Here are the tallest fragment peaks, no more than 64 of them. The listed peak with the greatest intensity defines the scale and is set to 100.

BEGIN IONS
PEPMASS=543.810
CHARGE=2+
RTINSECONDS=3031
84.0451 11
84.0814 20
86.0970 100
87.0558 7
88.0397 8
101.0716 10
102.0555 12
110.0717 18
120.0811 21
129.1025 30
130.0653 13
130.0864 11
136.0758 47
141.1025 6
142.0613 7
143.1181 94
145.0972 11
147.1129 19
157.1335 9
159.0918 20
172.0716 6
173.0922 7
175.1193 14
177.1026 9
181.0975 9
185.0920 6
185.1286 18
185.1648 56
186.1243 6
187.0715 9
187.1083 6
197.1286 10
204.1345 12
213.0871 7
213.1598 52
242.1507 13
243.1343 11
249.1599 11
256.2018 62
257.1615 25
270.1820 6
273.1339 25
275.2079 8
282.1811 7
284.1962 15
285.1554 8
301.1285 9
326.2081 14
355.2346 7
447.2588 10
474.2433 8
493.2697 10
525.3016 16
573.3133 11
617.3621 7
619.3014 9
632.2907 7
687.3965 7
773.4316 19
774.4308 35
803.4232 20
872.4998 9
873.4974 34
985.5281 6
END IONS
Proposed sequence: [Carbamidomethyl]-LLALGDSGVGK
Conf.: favoured, 70%
Could also be: none
Observed mass: 1085.605 Da
Ions assigned:
* 86.0970 = imm L/I
* 143.1181 = a1
* 256.2018 = a2
* 129.1025 = y1-H2O
* 273.1339 = y6-NH3++
* 84.0814 = imm K-NH3
* 803.4232 = y9
* 147.1129 = y1
* 284.1962 = b2
* 242.1507 = internal ALG
* 204.1345 = y2
* 130.0864 = y1-NH3
* 447.2588 = y5
* 619.3014 = y7
* 88.0397 = imm D
* 355.2346 = b3
* 187.1083 = y2-NH3
* 186.1243 = y2-H2O

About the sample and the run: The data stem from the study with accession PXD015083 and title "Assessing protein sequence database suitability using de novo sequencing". Conditions of this sample: organism: Leucoraja erinacea (little skate); material: ampullae of Lorenzini hydrogel; extract: tryptic digest, MCX solid phase extraction. Proteins were digested with trypsin. Frag. method: HCD.